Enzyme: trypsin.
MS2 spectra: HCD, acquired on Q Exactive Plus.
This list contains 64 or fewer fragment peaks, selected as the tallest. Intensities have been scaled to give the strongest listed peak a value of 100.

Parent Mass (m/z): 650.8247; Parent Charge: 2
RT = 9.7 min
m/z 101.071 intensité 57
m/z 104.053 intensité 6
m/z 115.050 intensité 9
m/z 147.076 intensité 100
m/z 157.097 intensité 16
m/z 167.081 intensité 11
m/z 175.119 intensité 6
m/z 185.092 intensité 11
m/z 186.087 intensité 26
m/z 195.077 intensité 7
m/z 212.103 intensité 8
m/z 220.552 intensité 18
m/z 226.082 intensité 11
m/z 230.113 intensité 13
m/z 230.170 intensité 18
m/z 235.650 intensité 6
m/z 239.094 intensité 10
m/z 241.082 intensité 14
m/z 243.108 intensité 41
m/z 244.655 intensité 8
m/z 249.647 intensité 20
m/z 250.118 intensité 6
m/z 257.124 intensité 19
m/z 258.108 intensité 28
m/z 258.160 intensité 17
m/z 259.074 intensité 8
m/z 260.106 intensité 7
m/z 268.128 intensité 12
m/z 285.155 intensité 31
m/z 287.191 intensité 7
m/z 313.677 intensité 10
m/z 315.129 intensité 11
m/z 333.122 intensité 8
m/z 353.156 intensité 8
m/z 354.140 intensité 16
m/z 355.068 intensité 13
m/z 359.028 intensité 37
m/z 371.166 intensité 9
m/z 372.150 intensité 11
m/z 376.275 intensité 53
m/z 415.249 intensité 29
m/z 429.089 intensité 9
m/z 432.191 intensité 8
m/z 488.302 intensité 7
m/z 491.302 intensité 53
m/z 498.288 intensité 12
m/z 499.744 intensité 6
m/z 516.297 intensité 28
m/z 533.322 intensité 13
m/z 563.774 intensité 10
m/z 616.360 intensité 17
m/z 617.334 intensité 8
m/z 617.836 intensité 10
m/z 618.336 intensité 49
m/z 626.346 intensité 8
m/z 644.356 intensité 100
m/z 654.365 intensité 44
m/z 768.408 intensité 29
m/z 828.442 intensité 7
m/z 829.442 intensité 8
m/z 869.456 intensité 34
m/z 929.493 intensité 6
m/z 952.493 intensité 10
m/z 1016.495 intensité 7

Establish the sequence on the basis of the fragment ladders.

With a charge of 2+, the precursor at m/z 650.8247 amounts to 1299.635 Da as a neutral molecule.

y-ion series, C-terminus onward, starting at 19.018 (water plus a proton):
y1 376.275: +357.257 = K(+229.16)
y2 491.302: +115.027 = D
y3 654.365: +163.063 = Y
y4 768.408: +114.043 = N
y5 869.456: +101.048 = T
y6 1016.495: +147.039 = M(+15.99)
Spacing between the final y ion and MH+: 284.15 = a gap (could be F + H, or Q + R, in either order)

b series, read from the N-terminus, starting from a proton (1.007):
b(n) 157.097: +156.090 = a gap (could be R, or G + V, in either order)
b(n) 285.155: +128.058 = Q
b(n) 432.191: +147.036 = M(+15.99)

These singly charged ions give only part of the sequence: [156.090]QM[+15.9949]TNYDK[+229.1629].

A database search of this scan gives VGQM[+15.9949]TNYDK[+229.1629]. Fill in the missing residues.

156.090 = VG (calculated 156.090)
Calculated mass 1299.633 Da; observed 1299.635 Da.

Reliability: 99%
What each peak is:
y1: 376.275
y2: 491.302
y3: 654.365
y4: 768.408
y5: 869.456
y6: 1016.495
b2: 157.097
b3: 285.155
b4: 432.191
y6-CH4SO: 952.493
y6-H2O²⁺: 499.744
y7-H2O²⁺: 563.774
b3-NH3: 268.128
GQM[+15.9949] internal: 333.122
imm. Q: 101.071
imm. M: 104.053
tag ion: 230.170